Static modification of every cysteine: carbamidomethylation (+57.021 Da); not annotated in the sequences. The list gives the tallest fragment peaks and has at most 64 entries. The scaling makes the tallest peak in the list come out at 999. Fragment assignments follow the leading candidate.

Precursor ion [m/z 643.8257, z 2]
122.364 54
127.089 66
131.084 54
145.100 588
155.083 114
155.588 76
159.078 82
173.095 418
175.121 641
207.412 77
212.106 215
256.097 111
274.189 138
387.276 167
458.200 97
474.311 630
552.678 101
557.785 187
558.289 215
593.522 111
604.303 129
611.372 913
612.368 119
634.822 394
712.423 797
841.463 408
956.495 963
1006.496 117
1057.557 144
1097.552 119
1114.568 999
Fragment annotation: 1114.568 is y10 | 956.495 is y8 | 611.372 is y5 | 712.423 is y6 | 175.121 is y1 | 474.311 is y4 | 145.100 is a2 | 173.095 is b2 | 841.463 is y7 | 634.822 is prec-18^2 | 558.289 is y10^2 isotope | 212.106 is b3-18 | 557.785 is y10^2 | 387.276 is y3 | 274.189 is y2 | 155.083 is b2-18 | 159.078 is int. TG | 131.084 is int. TG-28
Peptide call: ATGTDETHSLVR, near certain, 99%
Modified residues: none
Molecular formula: C52H87N17O21
Theoretical neutral mass: 1285.6262 Da
Mass error: +8.2 ppm
Backbone bonds with an ion: 9 of 11
Protein: Outer dynein arm-docking complex subunit 3 (ODAD3, A5D8V7)
Protein positions: 365-376
Taxon: Homo sapiens
Precursor neutral mass: 1285.637 Da

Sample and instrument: The origin of the sample is Homo sapiens. Dissociation method: HCD.